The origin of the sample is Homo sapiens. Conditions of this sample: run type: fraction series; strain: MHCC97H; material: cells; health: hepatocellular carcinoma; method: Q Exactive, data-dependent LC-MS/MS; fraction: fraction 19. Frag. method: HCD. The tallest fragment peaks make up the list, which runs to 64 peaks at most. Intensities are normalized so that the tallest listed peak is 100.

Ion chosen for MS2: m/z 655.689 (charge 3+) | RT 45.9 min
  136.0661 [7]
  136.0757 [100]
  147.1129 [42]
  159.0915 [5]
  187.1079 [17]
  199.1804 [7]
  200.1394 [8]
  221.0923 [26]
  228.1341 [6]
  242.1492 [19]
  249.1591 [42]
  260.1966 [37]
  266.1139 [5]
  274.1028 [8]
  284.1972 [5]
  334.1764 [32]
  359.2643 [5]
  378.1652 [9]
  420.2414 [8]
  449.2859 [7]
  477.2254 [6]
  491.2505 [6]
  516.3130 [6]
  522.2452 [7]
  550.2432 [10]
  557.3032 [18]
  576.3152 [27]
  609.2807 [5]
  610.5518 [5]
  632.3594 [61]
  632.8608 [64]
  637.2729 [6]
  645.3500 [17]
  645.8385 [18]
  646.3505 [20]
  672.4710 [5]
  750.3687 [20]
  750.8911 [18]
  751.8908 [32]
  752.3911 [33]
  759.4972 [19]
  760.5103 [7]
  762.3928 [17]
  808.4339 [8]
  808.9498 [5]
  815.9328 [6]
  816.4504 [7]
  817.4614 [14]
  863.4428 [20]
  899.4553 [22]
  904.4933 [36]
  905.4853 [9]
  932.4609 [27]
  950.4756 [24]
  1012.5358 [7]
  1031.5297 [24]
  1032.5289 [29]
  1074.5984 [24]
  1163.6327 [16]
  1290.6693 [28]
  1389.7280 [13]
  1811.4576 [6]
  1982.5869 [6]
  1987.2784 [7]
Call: YGLLQVSEGLSFLHSSVK as its M+1 isotope
Chance of being right: 0.90
Monoisotopic mass: 1963.0415 Da
Matched intensity: 34%
Bonds covered: 10 of 17
Source protein: SCY1-like protein 2 (SCYL2, Q6P3W7)
Neutral mass: 1964.045 Da (M+1 peak)
Assignments: 147.11 is y1+ +K; 420.24 is y4+ +SSV; 557.30 is y5+ +H; 817.46 is y7+ +FL; 904.49 is y8+ +S; 1074.60 is y10+ +GL; 1290.67 is y12+ +SE; 645.84 is y12++; 1389.73 is y13+ +V; 815.93 is y15++ +LQ; 221.09 is b2+ +YG; 334.18 is b3+ +L; 750.89 is y14-NH3++; 274.10 is int. SEG; 284.20 is int. GLL; 136.08 is immonium Y